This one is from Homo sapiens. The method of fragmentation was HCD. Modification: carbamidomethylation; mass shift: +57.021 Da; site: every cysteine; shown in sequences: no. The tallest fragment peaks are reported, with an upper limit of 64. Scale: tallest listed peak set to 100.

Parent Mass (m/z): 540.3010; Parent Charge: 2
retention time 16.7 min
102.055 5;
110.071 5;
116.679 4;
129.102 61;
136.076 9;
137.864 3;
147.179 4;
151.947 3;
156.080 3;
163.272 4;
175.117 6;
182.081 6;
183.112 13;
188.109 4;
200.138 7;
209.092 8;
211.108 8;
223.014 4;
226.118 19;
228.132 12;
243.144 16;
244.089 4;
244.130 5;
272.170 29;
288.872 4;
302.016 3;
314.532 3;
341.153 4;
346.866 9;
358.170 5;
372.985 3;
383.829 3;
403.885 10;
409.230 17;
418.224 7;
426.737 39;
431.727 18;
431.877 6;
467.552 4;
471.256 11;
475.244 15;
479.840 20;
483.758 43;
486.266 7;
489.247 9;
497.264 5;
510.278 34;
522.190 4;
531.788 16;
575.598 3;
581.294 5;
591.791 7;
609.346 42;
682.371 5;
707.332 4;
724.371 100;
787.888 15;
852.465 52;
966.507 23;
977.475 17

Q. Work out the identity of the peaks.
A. 175.117 [y1 +R], 272.170 [y2 +P], 409.230 [y3 +H], 510.278 [y4 +T], 609.346 [y5 +V], 724.371 [y6 +D], 852.465 [y7 +K], 426.737 [y7++], 966.507 [y8 +N], 483.758 [y8++], 228.132 [b2 +IN], 471.256 [b4 +KD], 418.224 [y7-NH3++], 475.244 [y8-NH3++], 211.108 [b2-NH3], 200.138 [a2], 531.788 [prec-NH3++], 243.144 [int NK], 244.130 [int KD], 358.170 [int NKD], 110.071 [immonium H]

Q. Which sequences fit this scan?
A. INKDVTHPR (99%)

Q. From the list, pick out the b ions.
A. b2 and b4.

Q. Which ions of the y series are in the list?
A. y1, y2, y3, y4, y5, y6, y7 and y8.

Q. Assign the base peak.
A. You are looking at y6 at m/z 724.371, which corresponds to the last 6 residues (DVTHPR), charge 1+.